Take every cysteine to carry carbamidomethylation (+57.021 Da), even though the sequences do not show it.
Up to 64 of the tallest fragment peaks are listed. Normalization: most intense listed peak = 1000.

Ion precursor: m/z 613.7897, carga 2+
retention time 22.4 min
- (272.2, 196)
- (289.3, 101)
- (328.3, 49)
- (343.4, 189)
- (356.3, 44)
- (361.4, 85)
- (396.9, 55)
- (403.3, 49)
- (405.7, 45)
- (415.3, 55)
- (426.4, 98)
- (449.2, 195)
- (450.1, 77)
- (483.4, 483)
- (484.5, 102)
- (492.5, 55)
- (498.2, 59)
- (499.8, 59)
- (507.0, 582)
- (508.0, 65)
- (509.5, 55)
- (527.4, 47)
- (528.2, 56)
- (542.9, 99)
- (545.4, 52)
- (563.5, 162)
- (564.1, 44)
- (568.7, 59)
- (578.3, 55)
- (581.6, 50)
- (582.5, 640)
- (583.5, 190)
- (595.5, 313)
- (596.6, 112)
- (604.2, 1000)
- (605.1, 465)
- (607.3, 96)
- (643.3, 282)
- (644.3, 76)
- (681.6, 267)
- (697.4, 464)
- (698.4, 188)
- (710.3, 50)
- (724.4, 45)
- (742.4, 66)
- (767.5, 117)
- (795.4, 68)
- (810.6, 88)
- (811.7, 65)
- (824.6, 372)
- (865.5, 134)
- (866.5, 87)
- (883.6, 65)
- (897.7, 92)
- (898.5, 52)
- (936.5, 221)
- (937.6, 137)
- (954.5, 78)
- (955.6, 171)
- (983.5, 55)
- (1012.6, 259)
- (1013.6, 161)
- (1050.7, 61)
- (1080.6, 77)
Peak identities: 272.2 b(3), 343.4 y(3)-H2O, 361.4 y(3), 403.3 b(4), 415.3 y(4)-NH3, 542.9 y(10)++, 595.5 y(5), 596.6 y(5) 13C, 767.5 y(7), 795.4 b(8), 824.6 y(8), 866.5 b(9), 955.6 y(9), 1080.6 b(11)
Best candidate: AAEMGGDYATIK - 0.99
Molecular formula: C52H83N13O19S; Calculated mass: 1225.5649 Da; Error: -0.0 ppm; Share of listed intensity explained: 20%; Cleavages seen: 8 of 11; Observed mass: 1225.565 Da

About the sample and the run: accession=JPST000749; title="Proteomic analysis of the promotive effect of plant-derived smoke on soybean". The sample: organism: Glycine max (soybean). Digestion of the proteins employed trypsin. What were the spectra measured on? LTQ Orbitrap. The fragment scans are low resolution (about ±0.5 m/z).